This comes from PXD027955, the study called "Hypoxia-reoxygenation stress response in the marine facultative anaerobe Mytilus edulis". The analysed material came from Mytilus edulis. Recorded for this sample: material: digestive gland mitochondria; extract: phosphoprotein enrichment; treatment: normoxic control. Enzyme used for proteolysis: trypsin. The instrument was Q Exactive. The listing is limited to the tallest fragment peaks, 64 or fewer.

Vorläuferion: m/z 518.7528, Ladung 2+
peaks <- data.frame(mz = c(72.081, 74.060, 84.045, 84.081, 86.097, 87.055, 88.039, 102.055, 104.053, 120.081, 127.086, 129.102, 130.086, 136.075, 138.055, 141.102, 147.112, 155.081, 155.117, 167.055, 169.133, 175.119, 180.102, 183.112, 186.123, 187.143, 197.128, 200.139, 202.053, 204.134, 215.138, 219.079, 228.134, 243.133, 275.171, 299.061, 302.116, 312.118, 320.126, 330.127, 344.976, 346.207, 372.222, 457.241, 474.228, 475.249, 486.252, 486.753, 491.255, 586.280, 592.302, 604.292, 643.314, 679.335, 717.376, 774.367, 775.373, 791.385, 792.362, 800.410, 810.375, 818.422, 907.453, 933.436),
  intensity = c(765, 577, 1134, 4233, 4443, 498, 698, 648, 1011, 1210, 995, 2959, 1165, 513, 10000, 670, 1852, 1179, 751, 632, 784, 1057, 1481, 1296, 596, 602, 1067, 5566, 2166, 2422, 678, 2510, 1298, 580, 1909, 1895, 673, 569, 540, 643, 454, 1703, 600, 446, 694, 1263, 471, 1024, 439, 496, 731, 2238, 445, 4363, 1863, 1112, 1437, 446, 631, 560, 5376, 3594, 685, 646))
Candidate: AM[Oxidation]TLEEAAGK 99%
Explained intensity: 45%
Backbone bonds with an ion: 8 of 9
Source protein: NAD-dependent epimerase/dehydratase domain-containing protein (MEDL_32712, A0A8S3SEA7)
Measured neutral mass: 1035.491 Da
Stretches of unproven order: A1-M2
Explained peaks: 86.097 -> immonium L/I; 84.081 -> immonium K-17; 818.422 -> y8; 129.102 -> y1-18; 219.079 -> b2; 204.134 -> y2; 604.292 -> y6; 275.171 -> y3; 717.376 -> y7; 147.112 -> y1; 346.207 -> y4; 475.249 -> y5; 155.081 -> b2-64; 130.086 -> y1-17; 84.045 -> immonium E-18; 486.753 -> precursor-64^2+; 104.053 -> immonium M; 474.228 -> y9-18^2+; 302.116 -> b3-18; 102.055 -> immonium E; 330.127 -> int(EEA); 186.123 -> y2-18; 74.060 -> immonium T; 312.118 -> int(EEA-18); 800.410 -> y8-18; 320.126 -> b3; 586.280 -> y6-18; 457.241 -> y5-18